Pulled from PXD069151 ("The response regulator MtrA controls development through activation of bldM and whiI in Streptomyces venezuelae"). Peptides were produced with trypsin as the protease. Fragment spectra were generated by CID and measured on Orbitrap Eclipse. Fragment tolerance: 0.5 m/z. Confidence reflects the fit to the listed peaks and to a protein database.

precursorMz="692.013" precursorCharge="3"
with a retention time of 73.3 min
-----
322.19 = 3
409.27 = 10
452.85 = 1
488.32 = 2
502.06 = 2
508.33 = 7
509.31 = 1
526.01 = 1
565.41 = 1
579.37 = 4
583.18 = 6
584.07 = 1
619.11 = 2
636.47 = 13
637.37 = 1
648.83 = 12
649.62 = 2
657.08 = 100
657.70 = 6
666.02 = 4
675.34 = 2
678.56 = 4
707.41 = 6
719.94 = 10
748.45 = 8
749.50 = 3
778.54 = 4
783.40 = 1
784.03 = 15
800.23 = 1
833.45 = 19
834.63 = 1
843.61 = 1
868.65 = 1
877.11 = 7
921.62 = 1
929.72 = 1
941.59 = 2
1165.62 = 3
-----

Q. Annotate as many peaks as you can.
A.
322.19  y2
409.27  y3
508.33  y4
579.37  y5
636.47  y6
707.41  y7
565.41  b2
678.56  b3
749.50  b4
1165.62  b8
648.83  b9(2+)
719.94  b11(2+)
748.45  b12(2+)
784.03  b13(2+)
833.45  b14(2+)
877.11  b15(2+)
675.34  b10-H2O(2+)
509.31  y4 isotope
637.37  y6 isotope

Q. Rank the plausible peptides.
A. (+304.21)-M(+15.99)IIAGDEDMAAGAVSFR
Chance of being right: 0.99
Other candidates: nothing close

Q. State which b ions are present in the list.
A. b2, b3, b4, b8, b9, b11, b12, b13, b14 and b15.

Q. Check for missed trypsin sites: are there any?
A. Missed sites: 0.

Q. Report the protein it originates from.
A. Threonine--tRNA ligase (thrS, A0A5P2AZN8), residues 613 to 629.